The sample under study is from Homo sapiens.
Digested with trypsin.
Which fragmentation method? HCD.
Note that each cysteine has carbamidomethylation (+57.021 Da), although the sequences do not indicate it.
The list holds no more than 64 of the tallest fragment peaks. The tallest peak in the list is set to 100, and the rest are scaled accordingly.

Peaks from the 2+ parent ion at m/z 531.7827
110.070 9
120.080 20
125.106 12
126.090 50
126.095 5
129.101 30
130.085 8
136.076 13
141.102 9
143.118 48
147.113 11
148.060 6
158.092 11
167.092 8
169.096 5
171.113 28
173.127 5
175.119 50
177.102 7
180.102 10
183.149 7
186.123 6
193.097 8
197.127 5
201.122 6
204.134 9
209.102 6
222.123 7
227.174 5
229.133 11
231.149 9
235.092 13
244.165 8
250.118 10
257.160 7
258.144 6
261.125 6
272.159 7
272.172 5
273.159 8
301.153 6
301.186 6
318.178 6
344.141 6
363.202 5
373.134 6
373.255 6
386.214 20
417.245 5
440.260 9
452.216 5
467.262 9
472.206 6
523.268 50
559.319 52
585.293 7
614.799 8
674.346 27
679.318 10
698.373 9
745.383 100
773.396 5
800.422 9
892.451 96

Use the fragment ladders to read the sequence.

Charge 2+ and m/z 531.7827 put the neutral mass of the precursor at 1061.551 Da.

y fragments, read from the C-terminus, starting with one water and one proton (19.018):
y1 175.119: +156.101 = R
y3 373.255: +198.136 = a gap consistent with V + V
y ion 559.319: +186.064 = a gap that may be W, or A + D, or E + G (this step gives no order)
y ion 674.346: +115.027 = D
y ion 745.383: +71.037 = A
y ion 892.451: +147.068 = F
Last y ion to whole peptide (MH+): 170.11 = a gap that may be A + V, or G + L/I (this step gives no order)

b series, reading in from the N-terminus, initial value a proton (1.007):
b ion 171.113: +170.106 = a gap that may be A + V, or G + L/I (this step gives no order)
b ion 318.178: +147.065 = F

Together the steps give <gap 170.106>FAD<gap 186.064><gap 198.136>R, with each open stretch written as its mass.

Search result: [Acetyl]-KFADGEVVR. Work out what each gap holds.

[Acetyl]-K weighs 170.106, for the gap of 170.106.
GE weighs 186.064, for the gap of 186.064.
VV weighs 198.137, for the gap of 198.136.
The peptide's calculated mass is 1061.551 Da.

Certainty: high, 99%
Ions assigned:
120.080,imm(F)
143.118,a(1)
158.092,y(1)-17
171.113,b(1)
175.119,y(1)
257.160,y(2)-17
301.153,b(2)-17
318.178,b(2)
373.134,internal ADGE
373.255,y(3)
523.268,prec-17^2
559.319,y(5)
674.346,y(6)
745.383,y(7)
892.451,y(8)